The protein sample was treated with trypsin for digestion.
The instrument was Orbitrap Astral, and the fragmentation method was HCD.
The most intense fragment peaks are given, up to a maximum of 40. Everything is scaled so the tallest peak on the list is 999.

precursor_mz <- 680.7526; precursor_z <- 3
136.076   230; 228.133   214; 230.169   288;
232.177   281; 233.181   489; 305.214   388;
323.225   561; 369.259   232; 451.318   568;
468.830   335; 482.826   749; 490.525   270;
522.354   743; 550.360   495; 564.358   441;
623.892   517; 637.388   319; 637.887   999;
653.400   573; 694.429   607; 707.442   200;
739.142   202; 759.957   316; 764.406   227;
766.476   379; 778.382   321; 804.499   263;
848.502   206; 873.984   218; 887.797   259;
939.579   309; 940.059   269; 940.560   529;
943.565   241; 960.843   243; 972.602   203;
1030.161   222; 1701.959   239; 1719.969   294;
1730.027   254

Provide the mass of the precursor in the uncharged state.
Computed: 2039.236 Da. Method: (m/z − 1.00728) × 3.

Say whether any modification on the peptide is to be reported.
Yes, as follows: a TMTpro tag on the N-terminus, a TMTpro tag on K1 and a TMTpro tag on K9.

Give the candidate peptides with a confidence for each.
[TMTpro]-K[TMTpro]VQYFLMAK[TMTpro] (99%)

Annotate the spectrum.
* 136.076 = immonium Y
* 305.214 = cleaved tag
* 369.259 = b1^2+
* 451.318 = y1
* 482.826 = b3^2+
* 522.354 = y2
* 564.358 = b4^2+
* 637.887 = b5^2+
* 653.400 = y3
* 694.429 = b6^2+
* 759.957 = b7^2+
* 766.476 = y4

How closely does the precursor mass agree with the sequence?
m/z calculated: 680.7547. Resulting error: -3.1 ppm.

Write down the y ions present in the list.
y1, y2, y3 and y4.